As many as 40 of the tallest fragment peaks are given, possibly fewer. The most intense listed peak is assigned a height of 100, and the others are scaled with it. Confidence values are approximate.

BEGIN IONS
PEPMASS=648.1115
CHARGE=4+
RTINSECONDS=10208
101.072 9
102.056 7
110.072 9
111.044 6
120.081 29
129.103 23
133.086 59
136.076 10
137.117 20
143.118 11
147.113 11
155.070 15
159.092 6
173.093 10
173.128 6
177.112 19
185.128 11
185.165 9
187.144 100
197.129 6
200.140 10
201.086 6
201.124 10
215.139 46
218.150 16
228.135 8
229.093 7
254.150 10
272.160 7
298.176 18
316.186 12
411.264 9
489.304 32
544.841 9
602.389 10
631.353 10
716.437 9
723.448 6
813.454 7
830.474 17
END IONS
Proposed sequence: TLTIVDTGIGM[+15.9949]TKADLINNLGTIAK (prob. 45%) / TLTLVDTGIGM[+15.9949]TKADLINNLGTIAK (prob. 45%)
Leucine and isoleucine cannot be told apart here.
Interpreted peaks (first sequence): 129.103 y1-H2O | 147.113 y1 | 185.128 internal IA | 187.144 a2 | 197.129 b2-H2O | 200.140 y2-H2O | 201.124 y2-NH3 | 215.139 b2 | 218.150 y2 | 228.135 internal IN | 229.093 internal NN | 254.150 internal TGI-H2O | 272.160 internal TGI | 298.176 b3-H2O | 316.186 b3 | 411.264 b4-H2O | 489.304 y5 | 602.389 y6 | 716.437 y7 | 813.454 y8-NH3 | 830.474 y8

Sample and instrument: Material from Homo sapiens was analysed. Recorded for this sample: material: breast tumour tissue (FFPE) spiked with super-SILAC mix. The technique used to fragment the peptides was HCD.